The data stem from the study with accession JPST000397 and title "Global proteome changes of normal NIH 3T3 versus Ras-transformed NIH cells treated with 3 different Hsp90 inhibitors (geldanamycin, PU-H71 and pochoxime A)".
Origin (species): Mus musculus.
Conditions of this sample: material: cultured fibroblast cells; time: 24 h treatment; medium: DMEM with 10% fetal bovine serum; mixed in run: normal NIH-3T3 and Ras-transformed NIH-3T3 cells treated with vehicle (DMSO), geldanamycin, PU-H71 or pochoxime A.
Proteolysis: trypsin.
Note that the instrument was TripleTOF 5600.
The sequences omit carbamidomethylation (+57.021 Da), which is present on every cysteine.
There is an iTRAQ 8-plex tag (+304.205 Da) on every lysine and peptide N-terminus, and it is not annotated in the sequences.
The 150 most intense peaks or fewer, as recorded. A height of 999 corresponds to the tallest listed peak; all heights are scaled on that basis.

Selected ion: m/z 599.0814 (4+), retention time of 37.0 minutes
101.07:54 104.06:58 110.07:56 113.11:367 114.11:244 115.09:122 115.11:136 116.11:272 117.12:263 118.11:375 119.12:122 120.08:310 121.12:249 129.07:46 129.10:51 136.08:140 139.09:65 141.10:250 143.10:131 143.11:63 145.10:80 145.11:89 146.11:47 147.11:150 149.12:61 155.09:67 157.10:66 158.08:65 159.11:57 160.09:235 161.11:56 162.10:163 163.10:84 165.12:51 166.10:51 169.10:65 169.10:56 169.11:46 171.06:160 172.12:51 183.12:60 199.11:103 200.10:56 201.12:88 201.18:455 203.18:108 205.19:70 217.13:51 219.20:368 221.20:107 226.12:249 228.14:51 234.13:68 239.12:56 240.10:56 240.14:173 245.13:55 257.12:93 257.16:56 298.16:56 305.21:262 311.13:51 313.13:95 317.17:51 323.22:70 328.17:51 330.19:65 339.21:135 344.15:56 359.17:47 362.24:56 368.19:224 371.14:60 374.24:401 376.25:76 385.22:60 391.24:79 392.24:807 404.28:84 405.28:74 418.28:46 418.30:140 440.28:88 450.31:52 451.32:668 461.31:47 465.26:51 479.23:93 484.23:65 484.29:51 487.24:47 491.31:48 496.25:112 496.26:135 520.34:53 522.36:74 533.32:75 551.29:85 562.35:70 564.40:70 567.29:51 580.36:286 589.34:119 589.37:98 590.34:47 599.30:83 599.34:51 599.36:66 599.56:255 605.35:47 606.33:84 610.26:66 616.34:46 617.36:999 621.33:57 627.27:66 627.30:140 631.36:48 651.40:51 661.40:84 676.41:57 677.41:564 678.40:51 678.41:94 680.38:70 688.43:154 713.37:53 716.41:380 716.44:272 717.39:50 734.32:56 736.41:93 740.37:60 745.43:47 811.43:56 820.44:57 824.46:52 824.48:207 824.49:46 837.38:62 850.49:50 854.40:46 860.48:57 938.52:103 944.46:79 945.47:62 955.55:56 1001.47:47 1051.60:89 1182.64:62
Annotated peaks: {"451.32": "y1 +K", "580.36": "y2 +E", "677.41": "y3 +P", "339.21": "y3++", "824.48": "y4 +F", "938.52": "y5 +N", "1051.60": "y6 +L", "1182.64": "y7 +M", "392.24": "b1 +S", "617.36": "b3 +PQ", "716.41": "b4 +V", "955.55": "b7 +PAA", "562.35": "y2-H2O", "589.37": "a3", "688.43": "a4", "240.14": "internal PAA", "359.17": "internal NFP", "368.19": "internal PAAQ", "305.21": "tag ion", "113.11": "tag reporter", "114.11": "tag reporter", "115.11": "tag reporter", "116.11": "tag reporter", "117.12": "tag reporter", "118.11": "tag reporter", "119.12": "tag reporter", "121.12": "tag reporter", "678.41": "y3 13C"}
Peptide matches:
* SPQVPAAQQMLNFPEK | 99%
Mods: only the fixed ones | Share of listed intensity explained: 41% | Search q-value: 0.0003 | Source protein: SWI/SNF complex subunit SMARCC1 (Smarcc1, P97496) | Position in protein: 572-587 | Taxon: Mus musculus | Observed mass: 2392.296 Da | Order not shown by the fragments: P2-Q3, P5-A7